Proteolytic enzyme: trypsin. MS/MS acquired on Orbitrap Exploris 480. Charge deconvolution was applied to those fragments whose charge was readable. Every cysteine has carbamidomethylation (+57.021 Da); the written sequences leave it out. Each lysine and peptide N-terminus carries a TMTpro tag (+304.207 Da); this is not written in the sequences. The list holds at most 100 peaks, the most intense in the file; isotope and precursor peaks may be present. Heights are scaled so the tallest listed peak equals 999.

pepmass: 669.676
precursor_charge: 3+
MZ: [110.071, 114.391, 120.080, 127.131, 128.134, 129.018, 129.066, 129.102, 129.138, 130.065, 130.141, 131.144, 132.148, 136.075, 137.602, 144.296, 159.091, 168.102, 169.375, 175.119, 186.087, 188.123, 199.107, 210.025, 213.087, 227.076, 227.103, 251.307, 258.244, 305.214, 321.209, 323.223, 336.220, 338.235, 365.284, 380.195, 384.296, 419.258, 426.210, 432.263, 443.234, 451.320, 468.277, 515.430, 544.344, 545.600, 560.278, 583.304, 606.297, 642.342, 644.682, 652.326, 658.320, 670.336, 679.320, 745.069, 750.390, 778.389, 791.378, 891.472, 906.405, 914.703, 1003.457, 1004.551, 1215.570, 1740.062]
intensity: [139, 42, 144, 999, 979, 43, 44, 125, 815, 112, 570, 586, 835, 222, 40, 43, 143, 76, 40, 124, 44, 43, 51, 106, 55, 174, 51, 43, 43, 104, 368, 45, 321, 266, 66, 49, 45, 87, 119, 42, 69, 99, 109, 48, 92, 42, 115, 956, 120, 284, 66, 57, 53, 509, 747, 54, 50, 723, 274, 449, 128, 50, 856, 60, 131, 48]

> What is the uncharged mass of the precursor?
The expression (m/z − 1.00728) × 3 evaluates to 2006.006 Da.

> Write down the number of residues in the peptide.
Length: 16 residues.

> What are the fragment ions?
127.131 [reporter ion], 128.134 [reporter ion], 129.138 [reporter ion], 130.141 [reporter ion], 131.144 [reporter ion], 132.148 [reporter ion], 136.075 [imm. Y], 175.119 [y1], 186.087 [internal NA], 213.087 [internal PD], 305.214 [tag ion], 426.210 [y4-NH3], 443.234 [y4], 606.297 [y5], 679.320 [b4], 750.390 [a5], 778.389 [b5], 791.378 [y7], 891.472 [b6], 906.405 [y8], 1003.457 [y9], 1004.551 [b7]

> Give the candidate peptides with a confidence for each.
SGDDVLIPDNAYGPNR
Confidence: very strong, 99%

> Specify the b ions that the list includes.
b4, b5, b6 and b7.

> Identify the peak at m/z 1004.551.
Ion b7 is the peak at m/z 1004.551: the first 7 residues (SGDDVLI), charge 1+.